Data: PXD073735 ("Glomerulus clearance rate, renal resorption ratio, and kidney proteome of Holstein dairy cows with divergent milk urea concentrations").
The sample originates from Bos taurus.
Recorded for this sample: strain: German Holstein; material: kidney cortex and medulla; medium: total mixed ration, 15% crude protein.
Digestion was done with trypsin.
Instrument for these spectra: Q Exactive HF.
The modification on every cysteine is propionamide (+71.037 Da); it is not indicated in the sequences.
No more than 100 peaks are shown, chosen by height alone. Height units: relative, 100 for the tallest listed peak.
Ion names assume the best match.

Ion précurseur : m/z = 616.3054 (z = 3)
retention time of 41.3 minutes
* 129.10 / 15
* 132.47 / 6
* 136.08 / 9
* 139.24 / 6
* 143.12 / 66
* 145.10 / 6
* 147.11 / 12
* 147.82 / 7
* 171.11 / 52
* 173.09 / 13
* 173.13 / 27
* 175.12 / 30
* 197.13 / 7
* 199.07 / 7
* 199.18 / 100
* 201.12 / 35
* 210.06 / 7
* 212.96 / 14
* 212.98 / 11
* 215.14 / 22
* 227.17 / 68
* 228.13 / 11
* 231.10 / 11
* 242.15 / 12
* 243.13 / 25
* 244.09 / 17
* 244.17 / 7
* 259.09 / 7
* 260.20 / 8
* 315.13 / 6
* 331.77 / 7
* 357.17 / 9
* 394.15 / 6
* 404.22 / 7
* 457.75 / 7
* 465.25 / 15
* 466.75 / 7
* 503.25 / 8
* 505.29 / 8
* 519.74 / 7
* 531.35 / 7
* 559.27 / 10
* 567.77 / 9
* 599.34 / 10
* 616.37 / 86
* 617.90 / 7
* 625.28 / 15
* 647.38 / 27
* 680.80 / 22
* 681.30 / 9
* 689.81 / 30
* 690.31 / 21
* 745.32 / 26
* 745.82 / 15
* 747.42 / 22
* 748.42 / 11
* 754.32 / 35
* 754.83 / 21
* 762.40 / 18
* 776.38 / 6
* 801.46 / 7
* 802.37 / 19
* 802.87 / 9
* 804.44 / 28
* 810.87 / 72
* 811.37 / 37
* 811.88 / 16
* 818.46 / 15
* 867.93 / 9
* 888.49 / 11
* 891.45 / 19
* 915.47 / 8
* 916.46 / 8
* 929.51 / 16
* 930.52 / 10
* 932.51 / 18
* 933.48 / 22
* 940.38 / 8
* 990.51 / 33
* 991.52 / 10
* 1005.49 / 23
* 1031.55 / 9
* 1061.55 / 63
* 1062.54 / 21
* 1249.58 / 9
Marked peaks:
175.12: y(1)
199.18: a(2)
227.17: b(2)
503.25: y(9)++
567.77: y(10)++
625.28: y(11)++
647.38: y(6)
680.80: y(12)-H2O++
681.30: y(12)-H2O++ 13C
689.81: y(12)++
745.32: y(13)-H2O++
745.82: y(13)-H2O++ 13C
754.32: y(13)++
754.83: y(13)++ 13C
762.40: y(7)
810.87: y(14)++
811.37: y(14)++ 13C
811.88: y(14)++ 13C2
891.45: y(8)
1005.49: y(9)
1249.58: y(11)
Peptide matches:
  LLLEEDENEDSGSIKR (confidence 0.99)
Chemical formula: C76H127N21O32
Calculated monoisotopic mass: 1845.8956 Da
Explained intensity: 38%
Cleavages seen: 10 of 15
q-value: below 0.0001
Taxon: Bos taurus